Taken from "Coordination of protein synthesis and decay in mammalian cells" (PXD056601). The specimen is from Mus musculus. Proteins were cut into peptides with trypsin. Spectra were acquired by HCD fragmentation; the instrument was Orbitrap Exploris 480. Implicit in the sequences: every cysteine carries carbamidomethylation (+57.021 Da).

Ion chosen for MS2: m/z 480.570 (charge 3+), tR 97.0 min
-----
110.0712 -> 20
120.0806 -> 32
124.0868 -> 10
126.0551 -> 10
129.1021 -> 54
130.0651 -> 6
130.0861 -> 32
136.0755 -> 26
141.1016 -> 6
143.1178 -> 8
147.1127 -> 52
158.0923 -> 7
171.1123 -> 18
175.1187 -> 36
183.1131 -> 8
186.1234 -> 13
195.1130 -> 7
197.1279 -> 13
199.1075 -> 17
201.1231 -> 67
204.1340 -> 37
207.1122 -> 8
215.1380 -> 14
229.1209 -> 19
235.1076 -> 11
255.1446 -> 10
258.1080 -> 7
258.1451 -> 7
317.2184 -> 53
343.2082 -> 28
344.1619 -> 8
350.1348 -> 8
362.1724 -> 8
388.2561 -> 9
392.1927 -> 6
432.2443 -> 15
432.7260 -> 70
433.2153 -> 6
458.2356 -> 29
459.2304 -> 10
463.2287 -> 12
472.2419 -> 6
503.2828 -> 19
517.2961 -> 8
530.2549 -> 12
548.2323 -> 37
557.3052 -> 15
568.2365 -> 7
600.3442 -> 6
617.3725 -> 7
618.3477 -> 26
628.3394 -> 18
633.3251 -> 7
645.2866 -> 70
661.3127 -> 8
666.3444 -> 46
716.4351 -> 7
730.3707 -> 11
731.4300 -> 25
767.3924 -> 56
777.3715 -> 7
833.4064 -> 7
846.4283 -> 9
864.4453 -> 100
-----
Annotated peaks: 175.1187 [y1+ +R], 343.2082 [y3+ +AP], 458.2356 [y4+ +D], 557.3052 [y5+ +V], 628.3394 [y6+ +A], 568.2365 [b4+], 158.0923 [y1-NH3+], 255.1446 [y2-NH3+], 120.0806 [F immonium], 136.0755 [Y immonium]
Best candidate: FYQEMLAVDAPR
Confidence: 0.99
PTMs: none
Molecular formula: C65H98N16O19S
Monoisotopic mass: 1438.6915 Da
Intensity explained: 16%
Cleavages seen: 6 of 11
From protein: Insulin-degrading enzyme (Ide, Q9JHR7)
Position in protein: 939-950
Observed mass: 1438.688 Da